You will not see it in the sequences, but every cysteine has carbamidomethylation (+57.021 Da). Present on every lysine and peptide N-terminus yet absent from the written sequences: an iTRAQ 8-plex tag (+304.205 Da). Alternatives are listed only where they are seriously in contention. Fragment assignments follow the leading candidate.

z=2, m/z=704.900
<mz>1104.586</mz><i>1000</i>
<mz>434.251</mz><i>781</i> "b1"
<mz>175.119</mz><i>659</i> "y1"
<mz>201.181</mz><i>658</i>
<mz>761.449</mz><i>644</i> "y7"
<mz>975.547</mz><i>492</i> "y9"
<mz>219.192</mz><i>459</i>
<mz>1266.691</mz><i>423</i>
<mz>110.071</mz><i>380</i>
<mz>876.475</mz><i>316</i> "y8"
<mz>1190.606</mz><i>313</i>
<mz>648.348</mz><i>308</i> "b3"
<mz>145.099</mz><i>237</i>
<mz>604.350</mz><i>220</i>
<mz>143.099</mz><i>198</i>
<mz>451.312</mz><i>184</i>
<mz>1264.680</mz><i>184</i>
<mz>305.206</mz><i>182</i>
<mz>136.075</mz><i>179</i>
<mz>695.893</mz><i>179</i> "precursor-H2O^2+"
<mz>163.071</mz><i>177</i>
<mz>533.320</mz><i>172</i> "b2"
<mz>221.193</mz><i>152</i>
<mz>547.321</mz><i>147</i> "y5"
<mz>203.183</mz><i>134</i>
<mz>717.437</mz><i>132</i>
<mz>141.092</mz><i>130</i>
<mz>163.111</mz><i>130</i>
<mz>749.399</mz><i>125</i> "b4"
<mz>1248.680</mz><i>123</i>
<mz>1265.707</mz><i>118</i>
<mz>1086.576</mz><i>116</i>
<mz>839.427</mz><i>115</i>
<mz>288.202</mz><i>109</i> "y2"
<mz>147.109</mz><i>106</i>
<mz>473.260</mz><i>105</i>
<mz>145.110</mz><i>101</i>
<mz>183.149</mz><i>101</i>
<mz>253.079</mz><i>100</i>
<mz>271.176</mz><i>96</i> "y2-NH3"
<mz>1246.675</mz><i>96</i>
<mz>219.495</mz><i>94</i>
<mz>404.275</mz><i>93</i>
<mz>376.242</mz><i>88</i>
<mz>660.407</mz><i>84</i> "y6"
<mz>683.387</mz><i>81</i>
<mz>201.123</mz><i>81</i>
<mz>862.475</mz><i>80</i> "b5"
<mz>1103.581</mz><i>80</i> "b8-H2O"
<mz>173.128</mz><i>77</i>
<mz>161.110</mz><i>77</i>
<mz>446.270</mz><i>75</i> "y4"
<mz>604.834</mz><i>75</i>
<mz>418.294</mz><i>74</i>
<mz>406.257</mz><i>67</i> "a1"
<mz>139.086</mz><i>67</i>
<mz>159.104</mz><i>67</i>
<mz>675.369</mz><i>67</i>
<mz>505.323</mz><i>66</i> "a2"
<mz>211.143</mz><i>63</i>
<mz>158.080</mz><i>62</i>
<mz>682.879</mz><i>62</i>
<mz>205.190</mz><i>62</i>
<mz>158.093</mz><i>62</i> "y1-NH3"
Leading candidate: EVDTITASIR
Conf.: very strong
Other candidates: none close
Mods: only the fixed ones
Share of listed intensity explained: 37%
Observed mass: 1407.785 Da

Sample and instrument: The sample material stems from Penaeus vannamei. The sample: material: hepatopancreas; treatment: white spot syndrome virus infection; time: 12 h post infection. The enzyme used for digestion was trypsin. Instrument = Q Exactive HF.